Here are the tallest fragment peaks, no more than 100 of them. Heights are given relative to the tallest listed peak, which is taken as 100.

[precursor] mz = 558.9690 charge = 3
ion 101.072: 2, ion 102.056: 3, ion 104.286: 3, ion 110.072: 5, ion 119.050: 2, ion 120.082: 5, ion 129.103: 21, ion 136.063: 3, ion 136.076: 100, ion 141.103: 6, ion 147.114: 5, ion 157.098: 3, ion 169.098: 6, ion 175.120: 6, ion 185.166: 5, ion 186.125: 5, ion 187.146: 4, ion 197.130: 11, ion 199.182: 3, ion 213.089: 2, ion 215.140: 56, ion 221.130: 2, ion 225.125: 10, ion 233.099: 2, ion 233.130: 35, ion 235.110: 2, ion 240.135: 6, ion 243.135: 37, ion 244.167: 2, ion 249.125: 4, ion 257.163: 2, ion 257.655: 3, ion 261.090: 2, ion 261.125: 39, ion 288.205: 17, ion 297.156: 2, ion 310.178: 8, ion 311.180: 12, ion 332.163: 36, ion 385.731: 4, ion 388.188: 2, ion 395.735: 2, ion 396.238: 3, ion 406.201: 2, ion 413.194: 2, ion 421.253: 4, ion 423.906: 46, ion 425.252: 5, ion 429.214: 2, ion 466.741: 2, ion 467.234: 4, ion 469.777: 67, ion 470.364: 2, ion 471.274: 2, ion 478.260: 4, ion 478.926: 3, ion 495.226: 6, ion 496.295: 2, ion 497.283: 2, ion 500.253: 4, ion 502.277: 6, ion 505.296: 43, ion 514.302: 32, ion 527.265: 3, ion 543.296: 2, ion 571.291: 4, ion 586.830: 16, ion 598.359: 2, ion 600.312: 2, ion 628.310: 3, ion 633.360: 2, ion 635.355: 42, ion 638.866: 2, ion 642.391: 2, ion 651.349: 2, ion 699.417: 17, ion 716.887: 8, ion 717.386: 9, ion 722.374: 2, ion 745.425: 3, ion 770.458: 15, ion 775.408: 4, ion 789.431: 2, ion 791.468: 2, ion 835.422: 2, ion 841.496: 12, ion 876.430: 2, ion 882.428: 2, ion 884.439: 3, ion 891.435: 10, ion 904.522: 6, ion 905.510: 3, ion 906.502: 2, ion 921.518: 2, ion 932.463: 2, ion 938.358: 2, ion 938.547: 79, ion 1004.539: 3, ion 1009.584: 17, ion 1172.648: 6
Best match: ELYPYAPAAGKPELR, secure, 99%
Formula: C78H119N19O22; Monoisotopic mass: 1673.8777 Da; Matched intensity: 81%; Cleavages seen: 12 of 14; Taxon: Acididesulfobacillus acetoxydans; Observed mass: 1673.885 Da
Identified fragments: a1 = 102.06 | imm(Y) = 136.08 | int. AP-CO = 141.10 | int. AP = 169.10 | y1 = 175.12 | int. GK = 186.13 | a2 = 215.14 | b2-H2O = 225.13 | int. YP-CO = 233.13 | int. YA = 235.11 | int. APA = 240.14 | b2 = 243.14 | int. AGK = 257.16 | y4^2+ = 257.66 | int. YP = 261.13 | y2 = 288.21 | int. PAAG = 297.16 | int. PYA = 332.16 | y7^2+ = 385.73 | b3-H2O = 388.19 | b3 = 406.20 | y8^2+ = 421.25 | y12^3+ = 423.91 | int. PAAGK = 425.25 | int. PYAP = 429.21 | y9^2+ = 469.78 | y13^3+ = 478.26 | int. YPYA = 495.23 | y4-H2O = 496.30 | int. PYAPA = 500.25 | y10^2+ = 505.30 | y4 = 514.30 | int. PYAPAA = 571.29 | y11^2+ = 586.83 | y12^2+ = 635.36 | y5 = 642.39 | y6 = 699.42 | y13^2+ = 716.89 | y13^2+ iso1 = 717.39 | y7 = 770.46 | y8 = 841.50 | y9-NH3 = 921.52 | y9 = 938.55 | y10 = 1009.58 | y11 = 1172.65

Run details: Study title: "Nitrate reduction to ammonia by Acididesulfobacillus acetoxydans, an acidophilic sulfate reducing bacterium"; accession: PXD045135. Sampled organism(s): Acididesulfobacillus acetoxydans. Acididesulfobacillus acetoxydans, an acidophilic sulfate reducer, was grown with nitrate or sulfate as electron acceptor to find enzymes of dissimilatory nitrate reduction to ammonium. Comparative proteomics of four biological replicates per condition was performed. Recorded for this sample: strain: DSM 29876; material: cells; medium: anoxic basal medium with glycerol and yeast extract; time: mid-exponential phase; treatment: nitrate as electron acceptor (20 mM nitrate). Cleaved with trypsin. For these measurements the instrument was Orbitrap Exploris 480 and fragmentation was done by HCD.